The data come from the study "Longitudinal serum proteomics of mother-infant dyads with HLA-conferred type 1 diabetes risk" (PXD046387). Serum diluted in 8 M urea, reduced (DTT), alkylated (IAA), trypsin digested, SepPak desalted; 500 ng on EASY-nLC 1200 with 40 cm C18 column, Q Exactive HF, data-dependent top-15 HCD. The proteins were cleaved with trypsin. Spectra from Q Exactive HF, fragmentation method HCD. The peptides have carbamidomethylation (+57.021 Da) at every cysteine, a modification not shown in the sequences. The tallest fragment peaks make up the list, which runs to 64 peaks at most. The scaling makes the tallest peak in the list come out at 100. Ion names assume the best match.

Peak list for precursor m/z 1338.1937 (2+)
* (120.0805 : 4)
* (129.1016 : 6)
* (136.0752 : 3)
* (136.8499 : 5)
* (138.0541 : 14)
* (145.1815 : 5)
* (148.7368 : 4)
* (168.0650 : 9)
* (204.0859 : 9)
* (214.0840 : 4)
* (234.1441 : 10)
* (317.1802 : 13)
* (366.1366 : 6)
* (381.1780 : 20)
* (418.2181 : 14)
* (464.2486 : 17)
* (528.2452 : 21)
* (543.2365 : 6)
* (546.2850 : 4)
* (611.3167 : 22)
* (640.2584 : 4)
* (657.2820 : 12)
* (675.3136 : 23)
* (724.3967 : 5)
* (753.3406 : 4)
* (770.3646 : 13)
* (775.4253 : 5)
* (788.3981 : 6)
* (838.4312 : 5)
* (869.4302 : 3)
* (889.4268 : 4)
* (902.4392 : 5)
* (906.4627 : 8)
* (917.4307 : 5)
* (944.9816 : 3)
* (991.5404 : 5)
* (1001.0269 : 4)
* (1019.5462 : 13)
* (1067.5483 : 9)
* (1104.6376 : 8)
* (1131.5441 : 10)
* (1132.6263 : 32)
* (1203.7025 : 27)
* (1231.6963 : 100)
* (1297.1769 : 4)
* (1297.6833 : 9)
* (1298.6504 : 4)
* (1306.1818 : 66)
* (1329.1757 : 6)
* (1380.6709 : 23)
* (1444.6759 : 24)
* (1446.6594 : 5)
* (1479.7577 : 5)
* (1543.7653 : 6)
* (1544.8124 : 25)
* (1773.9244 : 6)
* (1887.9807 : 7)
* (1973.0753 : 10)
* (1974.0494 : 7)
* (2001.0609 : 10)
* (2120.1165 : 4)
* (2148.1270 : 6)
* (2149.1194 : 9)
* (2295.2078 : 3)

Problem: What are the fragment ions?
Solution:
234.1441	y2
381.1780	y3
528.2452	y4
675.3136	y5
788.3981	y6
902.4392	y7
1131.5441	y9
1444.6759	y12
418.2181	b3
775.4253	b6
906.4627	b7
1019.5462	b8
1132.6263	b9
1231.6963	b10
1544.8124	b13
1773.9244	b15
1887.9807	b16
2001.0609	b17
1001.0269	b17++
2148.1270	b18
2295.2078	b19
129.1016	y1-H2O
317.1802	y3-CH4SO
464.2486	y4-CH4SO
611.3167	y5-CH4SO
724.3967	y6-CH4SO
1067.5483	y9-CH4SO
1380.6709	y12-CH4SO
889.4268	b7-NH3
1104.6376	a9
1203.7025	a10
2120.1165	a18
1306.1818	prec-CH4SO++
1329.1757	prec-H2O++
543.2365	PTDTQ internal
657.2820	PTDTQN internal
120.0805	F immonium
2149.1194	b18 iso1

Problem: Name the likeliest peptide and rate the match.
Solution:
1. FNRPFLMIIVPTDTQNIFFM[Oxidation]SK | near certain, 99%

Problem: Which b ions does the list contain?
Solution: b3, b6, b7, b8, b9, b10, b13, b15, b16, b17, b18 and b19.